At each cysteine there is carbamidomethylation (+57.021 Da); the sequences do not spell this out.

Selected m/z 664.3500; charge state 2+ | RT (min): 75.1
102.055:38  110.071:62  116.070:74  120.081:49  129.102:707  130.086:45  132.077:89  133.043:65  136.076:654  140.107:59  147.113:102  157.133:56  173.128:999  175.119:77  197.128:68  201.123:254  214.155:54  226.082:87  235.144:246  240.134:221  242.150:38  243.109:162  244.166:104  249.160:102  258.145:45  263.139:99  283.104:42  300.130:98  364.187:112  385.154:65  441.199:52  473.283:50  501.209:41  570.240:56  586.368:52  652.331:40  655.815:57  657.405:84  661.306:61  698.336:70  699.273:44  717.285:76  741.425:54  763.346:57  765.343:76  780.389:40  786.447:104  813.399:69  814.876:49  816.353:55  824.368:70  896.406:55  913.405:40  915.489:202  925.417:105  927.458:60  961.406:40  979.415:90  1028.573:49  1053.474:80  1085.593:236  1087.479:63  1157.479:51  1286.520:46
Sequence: NQGIEEALK(prop)NR, 90%
Modifications: propionylation on K9
Formula: C55H94N18O20
Matched intensity: 18%
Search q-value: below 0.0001
Protein: Vinculin (VCL, P18206)
Species: Homo sapiens
Precursor neutral mass: 1326.685 Da
Order not shown by the fragments: N1-Q2, K9-N10
Fragment assignments:
175.119: y1
473.283: y3
586.368: y4
657.405: y5
786.447: y6
915.489: y7
1028.573: y8
1085.593: y9
243.109: b2
300.130: b3
226.082: b2-NH3
283.104: b3-NH3
102.055: E immonium

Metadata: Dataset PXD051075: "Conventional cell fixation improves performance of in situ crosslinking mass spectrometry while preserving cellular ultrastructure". The study's record names Escherichia coli and Homo sapiens. Sample details: strain: A549; material: cells; treatment: no fixation; dose: 1 mM labeling reagent; time: 30 min labeling; medium: Ham's F-12K with 10% FBS. The enzyme used for digestion was trypsin. Instrument and fragmentation method: Orbitrap Eclipse, HCD.